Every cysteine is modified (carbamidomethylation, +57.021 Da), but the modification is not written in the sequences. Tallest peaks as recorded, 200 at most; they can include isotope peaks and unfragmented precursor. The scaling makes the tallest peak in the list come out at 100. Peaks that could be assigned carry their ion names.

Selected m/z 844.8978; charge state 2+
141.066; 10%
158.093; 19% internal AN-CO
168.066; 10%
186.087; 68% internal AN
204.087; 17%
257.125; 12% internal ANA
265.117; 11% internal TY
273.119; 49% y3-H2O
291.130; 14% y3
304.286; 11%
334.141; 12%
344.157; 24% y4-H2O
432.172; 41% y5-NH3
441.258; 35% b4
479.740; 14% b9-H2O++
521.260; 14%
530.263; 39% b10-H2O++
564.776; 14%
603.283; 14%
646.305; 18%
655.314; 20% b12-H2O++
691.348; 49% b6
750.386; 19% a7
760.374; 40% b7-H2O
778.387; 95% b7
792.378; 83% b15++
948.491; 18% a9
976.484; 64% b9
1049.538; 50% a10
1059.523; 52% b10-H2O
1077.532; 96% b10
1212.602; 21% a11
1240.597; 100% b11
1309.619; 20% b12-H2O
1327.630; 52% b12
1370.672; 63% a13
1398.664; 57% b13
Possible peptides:
  LGNRYSSPTTYSANAS [almost certain, 99%]
Modified residues: none
Calculated monoisotopic mass: 1687.7802 Da
Cleavages seen: 9 of 15
Source protein: SEC24 homolog B, COPII coat complex component (Sec24b, Q80ZX0)
Protein positions: 144-159
Protein's organism: Mus musculus
Order taken from the database: L1-R4, Y5-S6, P8-T9, N14-A15

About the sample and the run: The study identifies MHC class II peptides from Francisella tularensis presented by mouse bone marrow-derived dendritic cells infected with the LVS strain or its dsbA deletion mutant, with lipopolysaccharide-stimulated uninfected cells as controls. It also compares the proteomes of in vitro cultured LVS and LVS dsbA mutant bacteria by label-free quantitation. No protease was used to prepare these peptides. Instrument = Q Exactive.